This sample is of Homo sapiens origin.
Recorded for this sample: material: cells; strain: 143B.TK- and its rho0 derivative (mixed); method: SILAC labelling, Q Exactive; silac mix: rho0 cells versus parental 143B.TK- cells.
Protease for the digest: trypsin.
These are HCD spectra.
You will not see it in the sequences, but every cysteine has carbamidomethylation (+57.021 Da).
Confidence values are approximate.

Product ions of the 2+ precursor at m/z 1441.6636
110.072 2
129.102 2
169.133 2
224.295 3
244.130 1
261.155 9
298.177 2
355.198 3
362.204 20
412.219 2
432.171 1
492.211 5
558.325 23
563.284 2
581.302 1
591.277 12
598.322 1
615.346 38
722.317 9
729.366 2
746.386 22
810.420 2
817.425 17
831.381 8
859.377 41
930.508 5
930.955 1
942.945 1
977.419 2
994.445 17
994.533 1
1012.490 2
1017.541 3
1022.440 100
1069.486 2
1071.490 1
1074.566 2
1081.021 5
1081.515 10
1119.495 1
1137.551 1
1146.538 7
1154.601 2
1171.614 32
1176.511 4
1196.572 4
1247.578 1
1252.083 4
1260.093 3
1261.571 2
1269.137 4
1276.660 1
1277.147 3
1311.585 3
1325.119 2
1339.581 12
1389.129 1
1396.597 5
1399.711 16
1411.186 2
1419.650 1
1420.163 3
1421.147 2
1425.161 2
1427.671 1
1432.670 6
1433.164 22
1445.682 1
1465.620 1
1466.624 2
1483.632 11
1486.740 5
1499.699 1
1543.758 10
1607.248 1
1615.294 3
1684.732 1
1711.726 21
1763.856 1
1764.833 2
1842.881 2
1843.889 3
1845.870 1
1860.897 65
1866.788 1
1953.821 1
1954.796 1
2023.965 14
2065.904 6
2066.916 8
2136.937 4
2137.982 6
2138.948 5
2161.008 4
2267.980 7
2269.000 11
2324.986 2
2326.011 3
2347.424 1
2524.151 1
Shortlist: {"AYEQVMHYPGYGSPMPGSLAMGPVTNK": 0.99}
PTMs: none
Molecular formula: C128H192N32O38S3
Mass error: -3.8 ppm
Intensity explained: 89%
Bonds covered: 21 of 26
Organism: Homo sapiens
Identified fragments: 110.072: immonium H; 129.102: y1-H2O; 244.130: y2-NH3; 261.155: y2; 298.177: internal-PVT; 355.198: internal-PGSL; 362.204: y3; 412.219: internal-PVTN; 432.171: internal-MHY; 492.211: b4; 558.325: y5; 563.284: a5; 591.277: b5; 598.322: y6-NH3; 615.346: y6; 722.317: b6; 729.366: y7-NH3; 746.386: y7; 817.425: y8; 831.381: a7; 859.377: b7; 930.508: y9; 930.955: y19^2; 994.445: a8; 1012.490: y20^2; 1017.541: y10; 1022.440: b8; 1074.566: y11; 1081.021: y21^2; 1081.515: y21^2 iso1; 1119.495: b9; 1146.538: y22^2; 1154.601: y12-NH3; 1171.614: y12; 1176.511: b10; 1260.093: y24^2; 1311.585: b25^2; 1339.581: b11; 1396.597: b12; 1399.711: y14; 1432.670: precursor-H2O^2; 1433.164: precursor-NH3^2; 1465.620: b13-H2O; 1466.624: b13-H2O iso1; 1483.632: b13; 1486.740: y15; 1543.758: y16; 1711.726: b15; 1763.856: y18; 1842.881: y19-H2O; 1843.889: y19-NH3; 1860.897: y19; 2023.965: y20; 2065.904: b19; 2066.916: b19 iso1; 2136.937: b20; 2161.008: y21; 2267.980: b21; 2269.000: b21 iso1